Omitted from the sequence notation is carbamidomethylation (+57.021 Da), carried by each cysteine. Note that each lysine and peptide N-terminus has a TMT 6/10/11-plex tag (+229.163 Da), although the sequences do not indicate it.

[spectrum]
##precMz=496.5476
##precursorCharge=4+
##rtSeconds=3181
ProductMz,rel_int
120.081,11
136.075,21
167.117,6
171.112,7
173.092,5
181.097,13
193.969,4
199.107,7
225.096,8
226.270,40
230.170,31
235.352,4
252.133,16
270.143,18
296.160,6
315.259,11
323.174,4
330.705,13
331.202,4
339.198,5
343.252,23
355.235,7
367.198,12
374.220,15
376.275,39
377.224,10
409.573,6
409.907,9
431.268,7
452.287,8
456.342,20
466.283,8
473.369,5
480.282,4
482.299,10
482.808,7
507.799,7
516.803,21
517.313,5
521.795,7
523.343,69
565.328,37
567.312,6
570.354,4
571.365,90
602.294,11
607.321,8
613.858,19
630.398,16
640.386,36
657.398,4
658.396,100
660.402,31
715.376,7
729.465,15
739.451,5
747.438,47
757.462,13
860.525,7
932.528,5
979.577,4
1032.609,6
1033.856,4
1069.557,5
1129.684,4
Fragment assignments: y1 +K (376.275), y2 +F (523.343), y3 +H (660.402), y3^2 (330.705), y4 +S (747.438), y4^2 (374.220), y5 +I (860.525), y6^2 +A (466.283), y7 +T (1032.609), y7^2 (516.803), y8^2 +P (565.328), y8^3 (377.224), y9^2 +P (613.858), y9^3 (409.573), b1 +L (343.252), b2 +L (456.342), b3 +D (571.365), b4 +S (658.396), b5 +V (757.462), y7-18^2 (507.799), b4-18 (640.386), b5-18 (739.451), a1 (315.259), a4 (630.398), a5 (729.465), PT-28 internal (171.112), TA internal (173.092), PT-18 internal (181.097), PT internal (199.107), SH internal (225.096), PTA-18 internal (252.133), PTA internal (270.143), PPT internal (296.160), PPTA internal (367.198), PPTAI internal (480.282), PPTAIS internal (567.312), PTAISH internal (607.321), immonium F (120.081), intact tag (230.170), y9^3 iso1 (409.907)
Proposed sequence: LLDSVPPTAISHFK - 0.99
PTMs: only the fixed ones | Elemental formula: C87[13C]8H153N19[15N]2O24 | Matched intensity: 81% | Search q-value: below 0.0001 | Protein match: Nucleolar RNA helicase 2 (DDX21, Q9NR30) | Location: 582-595

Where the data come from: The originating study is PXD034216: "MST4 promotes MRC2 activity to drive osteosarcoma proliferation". Sample source (organism): Homo sapiens. Protein digestion was performed with trypsin. Run on Orbitrap Fusion, fragmented with HCD.